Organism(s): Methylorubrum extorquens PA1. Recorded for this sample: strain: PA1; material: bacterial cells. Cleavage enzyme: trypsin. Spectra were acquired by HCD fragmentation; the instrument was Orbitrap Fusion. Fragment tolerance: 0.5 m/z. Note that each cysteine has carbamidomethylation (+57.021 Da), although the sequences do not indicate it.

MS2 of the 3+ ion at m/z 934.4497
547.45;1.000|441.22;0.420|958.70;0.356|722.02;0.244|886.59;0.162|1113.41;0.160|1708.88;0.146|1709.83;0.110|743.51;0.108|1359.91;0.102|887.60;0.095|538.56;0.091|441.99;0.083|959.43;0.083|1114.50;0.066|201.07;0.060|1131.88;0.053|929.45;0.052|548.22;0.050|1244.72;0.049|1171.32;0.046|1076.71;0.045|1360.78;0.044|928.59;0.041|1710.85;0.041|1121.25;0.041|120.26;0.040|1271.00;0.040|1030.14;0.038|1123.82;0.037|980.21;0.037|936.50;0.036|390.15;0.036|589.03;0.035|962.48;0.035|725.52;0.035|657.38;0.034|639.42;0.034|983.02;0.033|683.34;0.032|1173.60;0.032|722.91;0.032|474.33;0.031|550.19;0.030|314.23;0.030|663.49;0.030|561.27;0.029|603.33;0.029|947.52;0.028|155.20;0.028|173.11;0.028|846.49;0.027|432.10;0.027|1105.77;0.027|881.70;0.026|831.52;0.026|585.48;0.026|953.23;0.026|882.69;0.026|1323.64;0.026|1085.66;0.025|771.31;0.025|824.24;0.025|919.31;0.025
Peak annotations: 441.22 y_8^2; 547.45 y_10^2; 722.02 y_13^2; 958.70 y_18^2; 1121.25 y_21^2; 561.27 b_5; 886.59 b_8; 1244.72 b_12; 1359.91 b_13; 1708.88 b_16; 314.23 y_2-17; 538.56 y_10-18^2; 1113.41 b_21-17^2; 743.51 a_7; 928.59 precursor-18^3; 120.26 Imm-F; 887.60 b_8 isotope; 1360.78 b_13 isotope; 1709.83 b_16 isotope
Sequence: AYGLRPIDGPFGDFSDPDGYTSAARR
Match confidence: 90%
Formula: C124H181N35O40; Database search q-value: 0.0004; Source protein: CoA ester lyase (mclA, P71503); Stretches of unproven order: A1-R5, P6-D8, G9-G12, F14-D16, P17-D18, G19-R26